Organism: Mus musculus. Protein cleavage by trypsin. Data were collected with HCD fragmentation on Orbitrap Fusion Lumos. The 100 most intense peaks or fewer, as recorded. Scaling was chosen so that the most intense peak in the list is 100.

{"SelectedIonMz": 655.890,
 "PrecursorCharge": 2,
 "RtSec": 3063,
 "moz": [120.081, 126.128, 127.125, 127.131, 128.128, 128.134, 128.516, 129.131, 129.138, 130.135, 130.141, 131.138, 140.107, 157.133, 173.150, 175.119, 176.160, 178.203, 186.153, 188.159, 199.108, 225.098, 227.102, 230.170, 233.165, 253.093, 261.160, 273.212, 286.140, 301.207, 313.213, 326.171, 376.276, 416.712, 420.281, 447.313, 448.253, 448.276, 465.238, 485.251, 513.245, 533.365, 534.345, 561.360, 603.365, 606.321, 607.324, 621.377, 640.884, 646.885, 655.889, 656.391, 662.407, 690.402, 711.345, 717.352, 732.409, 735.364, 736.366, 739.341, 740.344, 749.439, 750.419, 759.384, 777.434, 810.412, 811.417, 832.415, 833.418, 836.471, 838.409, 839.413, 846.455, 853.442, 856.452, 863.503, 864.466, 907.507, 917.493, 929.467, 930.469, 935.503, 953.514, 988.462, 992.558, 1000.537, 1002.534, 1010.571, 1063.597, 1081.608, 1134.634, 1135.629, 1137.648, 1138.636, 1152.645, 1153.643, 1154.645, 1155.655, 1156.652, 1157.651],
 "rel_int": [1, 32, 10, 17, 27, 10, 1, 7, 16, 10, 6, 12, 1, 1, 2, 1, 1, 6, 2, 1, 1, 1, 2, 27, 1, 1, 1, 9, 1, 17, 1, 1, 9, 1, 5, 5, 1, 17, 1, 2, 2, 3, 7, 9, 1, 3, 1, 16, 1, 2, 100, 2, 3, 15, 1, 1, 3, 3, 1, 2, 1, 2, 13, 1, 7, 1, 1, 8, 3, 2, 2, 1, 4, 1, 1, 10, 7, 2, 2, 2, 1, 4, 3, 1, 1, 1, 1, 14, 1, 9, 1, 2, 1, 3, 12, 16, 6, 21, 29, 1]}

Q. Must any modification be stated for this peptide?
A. Yes. Mods: a TMT 6/10/11-plex tag on the N-terminus and a TMT 6/10/11-plex tag on K8.

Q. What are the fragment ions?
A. y1 376.276 | y2 447.313 | y3 534.345 | y4 621.377 | y5 750.419 | y6 863.503 | y7 1010.571 | b1 301.207 | b2 448.276 | b3 561.360 | b4 690.402 | b5 777.434 | b6 864.466 | b7 935.503 | y4-18 603.365 | y5-18 732.409 | y7-18 992.558 | b6-18 846.455 | b7-18 917.493 | a1 273.212 | a2 420.281 | a3 533.365 | a4 662.407 | a5 749.439 | a6 836.471 | a7 907.507 | p-18(2+) 646.885 | p(2+) 655.889 | int(FL-28) 233.165 | int(FL) 261.160 | immonium F 120.081 | tag ion 230.170 | reporter 126.128 | reporter 127.125 | reporter 127.131 | reporter 128.128 | reporter 128.134 | reporter 129.131 | reporter 129.138 | reporter 130.135 | reporter 130.141 | reporter 131.138 | p(2+) M+1 656.391

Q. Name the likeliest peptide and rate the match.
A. [TMT6plex]-AFLESSAK[TMT6plex]
Est. probability: 0.99
Also possible: nothing close

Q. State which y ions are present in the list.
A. y1, y2, y3, y4, y5, y6 and y7.

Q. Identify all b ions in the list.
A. b1, b2, b3, b4, b5, b6 and b7.

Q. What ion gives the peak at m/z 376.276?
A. m/z 376.276: y1, the last residue (K), charge 1+.

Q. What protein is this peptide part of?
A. Ras-related protein Rap-1A (Rap1a, P62835), residues 142 to 149 (shared; other genes: 3).